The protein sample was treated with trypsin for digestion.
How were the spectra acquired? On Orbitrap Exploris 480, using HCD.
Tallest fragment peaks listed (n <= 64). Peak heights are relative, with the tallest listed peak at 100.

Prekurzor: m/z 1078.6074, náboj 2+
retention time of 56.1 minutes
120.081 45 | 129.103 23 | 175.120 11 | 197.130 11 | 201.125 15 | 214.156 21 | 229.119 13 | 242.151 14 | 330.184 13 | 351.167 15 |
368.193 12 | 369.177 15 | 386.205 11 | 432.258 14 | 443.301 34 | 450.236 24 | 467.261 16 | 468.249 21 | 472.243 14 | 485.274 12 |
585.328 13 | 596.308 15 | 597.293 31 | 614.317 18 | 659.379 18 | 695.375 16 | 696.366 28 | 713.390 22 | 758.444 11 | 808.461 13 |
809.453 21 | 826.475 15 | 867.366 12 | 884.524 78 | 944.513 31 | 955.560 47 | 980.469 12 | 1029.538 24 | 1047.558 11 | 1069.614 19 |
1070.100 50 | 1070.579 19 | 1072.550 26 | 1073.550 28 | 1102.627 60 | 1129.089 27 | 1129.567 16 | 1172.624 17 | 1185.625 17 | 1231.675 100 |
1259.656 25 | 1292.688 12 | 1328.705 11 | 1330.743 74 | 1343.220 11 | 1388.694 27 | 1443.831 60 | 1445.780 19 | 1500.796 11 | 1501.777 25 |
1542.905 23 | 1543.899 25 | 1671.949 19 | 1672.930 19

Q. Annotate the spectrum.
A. y11 1231.675, y8 884.524, y12 1330.743, y13 1443.831, y10 1102.627, p-NH3(2+) 1070.100, y9 955.560, imm F 120.081, b6-NH3 597.293, b7-NH3 696.366, y14 M+1 1543.899, y14 1542.905, b7 713.390, b5-NH3 468.249, b8-NH3 809.453, a2 214.156, y15 1671.949, b6 614.317, b7-H2O 695.375, b5-H2O 467.261, b4-NH3 369.177, b6-H2O 596.308, VE-CO internal 201.125, b8 826.475, b2 242.151, y4 432.258, VE internal 229.119, b8-H2O 808.461, b4-H2O 368.193, b5 485.274, y1 175.120, b4 386.205

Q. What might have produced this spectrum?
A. QIGSVEVLVEFAPLLEVASR (99%)